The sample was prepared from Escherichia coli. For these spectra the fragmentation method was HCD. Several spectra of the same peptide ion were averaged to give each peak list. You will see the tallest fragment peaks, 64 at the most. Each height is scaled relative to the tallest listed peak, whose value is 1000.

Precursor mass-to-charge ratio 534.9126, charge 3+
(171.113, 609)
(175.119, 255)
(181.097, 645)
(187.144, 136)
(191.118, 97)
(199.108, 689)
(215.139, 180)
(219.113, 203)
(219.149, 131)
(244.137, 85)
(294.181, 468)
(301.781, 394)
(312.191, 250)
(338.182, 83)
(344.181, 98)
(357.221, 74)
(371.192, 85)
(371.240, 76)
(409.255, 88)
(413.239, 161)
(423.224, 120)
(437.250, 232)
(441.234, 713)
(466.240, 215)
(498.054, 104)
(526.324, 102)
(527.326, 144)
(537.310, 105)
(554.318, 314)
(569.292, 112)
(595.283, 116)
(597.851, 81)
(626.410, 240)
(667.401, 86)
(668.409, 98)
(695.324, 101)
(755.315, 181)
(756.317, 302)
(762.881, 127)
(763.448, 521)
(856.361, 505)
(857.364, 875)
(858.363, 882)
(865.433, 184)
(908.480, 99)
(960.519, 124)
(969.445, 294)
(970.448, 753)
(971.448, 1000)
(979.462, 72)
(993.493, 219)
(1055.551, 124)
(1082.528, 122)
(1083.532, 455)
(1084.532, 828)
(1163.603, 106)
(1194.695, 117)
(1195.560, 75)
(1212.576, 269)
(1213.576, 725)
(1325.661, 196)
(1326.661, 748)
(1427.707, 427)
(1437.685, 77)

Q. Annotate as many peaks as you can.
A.
* 175.119 = y(1)
* 338.182 = y(2)
* 466.240 = y(4)
* 595.283 = y(5)
* 755.315 = y(6)
* 199.108 = b(2)
* 312.191 = b(3)
* 441.234 = b(4)
* 554.318 = b(5)
* 667.401 = b(6)
* 181.097 = b(2)-H2O
* 294.181 = b(3)-H2O
* 423.224 = b(4)-H2O
* 171.113 = a(2)
* 413.239 = a(4)
* 526.324 = a(5)
* 344.181 = TLE internal

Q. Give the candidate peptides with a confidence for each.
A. PTLELLT(ph)C(cam)EGAYR (prob. 0.99)

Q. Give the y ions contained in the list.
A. y1, y2, y4, y5 and y6.

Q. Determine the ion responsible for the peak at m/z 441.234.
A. Assignment for m/z 441.234: b(4), i.e. the first 4 residues (PTLE), charge 1+.

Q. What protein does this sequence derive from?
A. Anthranilate synthase component 1 (trpE, P00895), residues 6 to 18.

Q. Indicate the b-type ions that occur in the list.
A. b2, b3, b4, b5 and b6.